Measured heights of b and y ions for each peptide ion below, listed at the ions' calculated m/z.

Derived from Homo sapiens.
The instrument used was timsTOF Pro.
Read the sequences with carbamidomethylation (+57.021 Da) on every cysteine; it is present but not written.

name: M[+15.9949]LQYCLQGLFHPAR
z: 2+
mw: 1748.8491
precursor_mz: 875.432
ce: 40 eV
ions:
  - [261.127, 250, "b2+"]
  - [343.209, 999, "y3+"]
  - [389.185, 678, "b3+"]
  - [480.268, 321, "y4+"]
  - [552.249, 357, "b4+"]
  - [627.336, 385, "y5+"]
  - [712.279, 100, "b5+"]
  - [740.420, 112, "y6+"]
  - [797.442, 440, "y7+"]
  - [825.363, 77, "b6+"]
  - [925.500, 408, "y8+"]
  - [953.422, 167, "b7+"]
  - [1010.443, 80, "b8+"]
  - [1038.584, 112, "y9+"]
  - [1123.527, 263, "b9+"]
  - [1198.615, 202, "y10+"]
  - [1270.596, 96, "b10+"]
  - [1361.678, 135, "y11+"]
  - [1407.655, 103, "b11+"]
  - [1489.737, 164, "y12+"]

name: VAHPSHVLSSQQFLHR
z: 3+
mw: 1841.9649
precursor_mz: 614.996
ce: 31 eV
ions:
  - [308.172, 585, "b3+"]
  - [312.178, 513, "y2+"]
  - [315.161, 693, "b6++"]
  - [364.696, 612, "b7++"]
  - [405.224, 828, "b4+"]
  - [421.238, 450, "b8++"]
  - [425.262, 639, "y3+"]
  - [464.754, 513, "b9++"]
  - [492.257, 522, "b5+"]
  - [558.301, 333, "y9++"]
  - [572.299, 360, "b11++"]
  - [572.330, 432, "y4+"]
  - [629.315, 450, "b6+"]
  - [676.365, 531, "y11++"]
  - [700.389, 180, "y5+"]
  - [728.384, 513, "b7+"]
  - [768.408, 603, "y13++"]
  - [828.448, 513, "y6+"]
  - [834.934, 585, "b15++"]
  - [841.468, 999, "b8+"]
  - [915.480, 486, "y7+"]
  - [1002.512, 270, "y8+"]
  - [1271.649, 90, "b12+"]

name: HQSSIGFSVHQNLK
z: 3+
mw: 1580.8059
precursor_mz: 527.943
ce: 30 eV
ions:
  - [266.125, 616, "b2+"]
  - [353.157, 606, "b3+"]
  - [374.240, 660, "y3+"]
  - [422.701, 553, "b8++"]
  - [440.189, 999, "b4+"]
  - [472.235, 446, "b9++"]
  - [486.767, 571, "y8++"]
  - [502.298, 794, "y4+"]
  - [515.277, 856, "y9++"]
  - [540.765, 740, "b10++"]
  - [553.273, 366, "b5+"]
  - [604.794, 687, "b11++"]
  - [610.294, 330, "b6+"]
  - [639.357, 660, "y5+"]
  - [658.852, 749, "y12++"]
  - [661.815, 419, "b12++"]
  - [722.881, 384, "y13++"]
  - [738.426, 705, "y6+"]
  - [757.363, 375, "b7+"]
  - [825.458, 847, "y7+"]
  - [943.463, 535, "b9+"]
  - [972.526, 214, "y8+"]
  - [1029.548, 437, "y9+"]
  - [1229.664, 214, "y11+"]
  - [1316.696, 89, "y12+"]

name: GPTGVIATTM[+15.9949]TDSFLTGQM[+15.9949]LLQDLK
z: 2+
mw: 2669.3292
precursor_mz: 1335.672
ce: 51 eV
ions:
  - [260.197, 895, "y2+"]
  - [412.219, 879, "b5+"]
  - [503.282, 999, "y4+"]
  - [525.303, 924, "b6+"]
  - [596.340, 999, "b7+"]
  - [616.366, 716, "y5+"]
  - [697.388, 194, "b8+"]
  - [729.451, 775, "y6+"]
  - [798.436, 641, "b9+"]
  - [1162.614, 373, "y10+"]

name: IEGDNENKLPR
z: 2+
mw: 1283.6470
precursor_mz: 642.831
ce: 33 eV
ions:
  - [243.134, 452, "b2+"]
  - [272.172, 432, "y2+"]
  - [385.256, 999, "y3+"]
  - [415.182, 398, "b4+"]
  - [513.351, 364, "y4+"]
  - [529.225, 419, "b5+"]
  - [627.394, 162, "y5+"]
  - [658.268, 965, "b6+"]
  - [756.436, 257, "y6+"]
  - [772.311, 398, "b7+"]
  - [870.479, 142, "y7+"]
  - [985.506, 101, "y8+"]
  - [1042.528, 263, "y9+"]
  - [1110.543, 155, "b10+"]
  - [1171.570, 297, "y10+"]

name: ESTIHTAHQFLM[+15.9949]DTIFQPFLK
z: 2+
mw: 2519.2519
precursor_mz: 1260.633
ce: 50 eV
ions:
  - [504.318, 999, "y4+"]
  - [568.273, 546, "b5+"]
  - [669.320, 734, "b6+"]
  - [740.357, 500, "b7+"]
  - [779.445, 843, "y6+"]
  - [1152.543, 421, "b10+"]